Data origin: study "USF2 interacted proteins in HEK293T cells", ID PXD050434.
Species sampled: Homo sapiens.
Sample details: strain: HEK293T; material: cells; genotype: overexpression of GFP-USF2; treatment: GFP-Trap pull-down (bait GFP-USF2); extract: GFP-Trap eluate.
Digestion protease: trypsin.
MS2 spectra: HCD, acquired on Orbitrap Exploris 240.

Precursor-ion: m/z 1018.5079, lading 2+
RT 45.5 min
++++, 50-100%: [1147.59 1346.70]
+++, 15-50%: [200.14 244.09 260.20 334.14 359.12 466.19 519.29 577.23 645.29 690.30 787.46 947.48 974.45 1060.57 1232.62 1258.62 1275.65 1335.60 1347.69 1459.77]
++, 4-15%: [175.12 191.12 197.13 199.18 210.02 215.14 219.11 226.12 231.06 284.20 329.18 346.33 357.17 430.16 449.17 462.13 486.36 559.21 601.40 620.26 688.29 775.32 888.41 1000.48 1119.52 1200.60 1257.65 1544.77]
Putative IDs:
  FADDQIAQSLC[+57.0215]GEDLIIK	0.99
PTMs: carbamidomethylation on C11
Error: +3.9 ppm
Share of listed intensity explained: 60%
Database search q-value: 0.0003
Source protein: TAR DNA-binding protein 43 (TARDBP, Q13148)
Location: 234-251
Organism: Homo sapiens
Termini: one end was not made by the enzyme
Stretches of unproven order: F1-A2, G12-E13, I17-K18
Interpreted peaks:
m/z 191.12: a2
m/z 219.11: b2
m/z 231.06: int(DD)
m/z 244.09: int(DQ)
m/z 260.20: y2
m/z 329.18: int(QSL)
m/z 334.14: b3
m/z 357.17: int(DQI)
m/z 359.12: int(DDQ)
m/z 430.16: int(ADDQ)
m/z 449.17: b4
m/z 462.13: int(C[+57.0215]GED)
m/z 486.36: y4
m/z 559.21: b5-H2O
m/z 577.23: b5
m/z 601.40: y5
m/z 690.30: b6
m/z 787.46: y7
m/z 947.48: y8
m/z 1060.57: y9
m/z 1147.59: y10
m/z 1257.65: y11-H2O
m/z 1258.62: y11-NH3
m/z 1275.65: y11
m/z 1346.70: y12
m/z 1459.77: y13